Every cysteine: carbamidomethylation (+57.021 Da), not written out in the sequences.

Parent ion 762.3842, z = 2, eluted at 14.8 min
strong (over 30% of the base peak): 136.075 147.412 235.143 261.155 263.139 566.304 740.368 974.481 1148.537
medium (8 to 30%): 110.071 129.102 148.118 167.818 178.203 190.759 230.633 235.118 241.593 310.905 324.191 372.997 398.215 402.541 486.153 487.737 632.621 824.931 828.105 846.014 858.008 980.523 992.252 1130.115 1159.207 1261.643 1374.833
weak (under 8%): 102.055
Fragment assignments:
261.155	y2+
398.215	y3+
566.304	y5+
740.368	y7+
974.481	y9+
1148.537	y11+
263.139	b2+
129.102	y1-H2O+
235.143	a2+
235.118	int. PH
110.071	imm. H
136.075	imm. Y
Proposed peptide: VYISSPHSSPAHNK
Confidence in the match: 99%
Modified residues: none
Chemical formula: C67H102N20O21
Calculated mass: 1522.7528 Da
Precursor mass error: +0.7 ppm
Matched intensity: 55%
Bonds covered: 7 of 13

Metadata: Fragmentation by HCD. Origin: chemical peptide synthesis.